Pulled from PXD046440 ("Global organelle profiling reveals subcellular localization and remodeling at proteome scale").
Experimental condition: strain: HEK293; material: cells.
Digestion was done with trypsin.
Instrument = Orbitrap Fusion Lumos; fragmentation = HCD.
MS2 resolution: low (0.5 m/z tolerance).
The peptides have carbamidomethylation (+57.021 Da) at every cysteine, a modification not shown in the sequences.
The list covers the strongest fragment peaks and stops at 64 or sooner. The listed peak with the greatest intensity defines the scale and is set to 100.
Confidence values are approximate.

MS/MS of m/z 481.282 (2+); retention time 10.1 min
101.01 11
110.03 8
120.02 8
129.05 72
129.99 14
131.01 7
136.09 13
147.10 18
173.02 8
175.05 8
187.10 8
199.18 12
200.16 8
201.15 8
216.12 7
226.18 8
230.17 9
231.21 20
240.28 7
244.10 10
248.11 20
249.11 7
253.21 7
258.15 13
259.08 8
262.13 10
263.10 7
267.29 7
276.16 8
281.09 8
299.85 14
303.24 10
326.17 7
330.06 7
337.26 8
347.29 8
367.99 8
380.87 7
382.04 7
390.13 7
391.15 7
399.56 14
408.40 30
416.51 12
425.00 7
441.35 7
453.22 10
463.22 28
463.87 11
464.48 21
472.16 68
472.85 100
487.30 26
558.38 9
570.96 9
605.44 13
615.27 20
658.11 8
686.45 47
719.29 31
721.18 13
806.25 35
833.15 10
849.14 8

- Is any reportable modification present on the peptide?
  None.

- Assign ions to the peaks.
  101.01 -> a1 | 120.02 -> immonium F | 129.05 -> y1-H2O | 147.10 -> y1 | 244.10 -> y4^2+ | 248.11 -> a2 | 258.15 -> b2-H2O | 276.16 -> b2 | 303.24 -> y2 | 330.06 -> b3-NH3 | 347.29 -> b3 | 472.16 -> p-H2O^2+ | 487.30 -> y4 | 615.27 -> y5 | 686.45 -> y6

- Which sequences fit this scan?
  QFAQALRK
Reliability: very strong
Other possibilities: none in contention

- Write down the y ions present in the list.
  y1, y2, y4, y5 and y6.

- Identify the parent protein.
  6-phosphofructo-2-kinase/fructose-2,6-bisphosphatase 2 (PFKFB2, O60825, Homo sapiens), residues 280 to 287.

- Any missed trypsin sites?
  The missed-cleavage count is 1, with no cut after R7.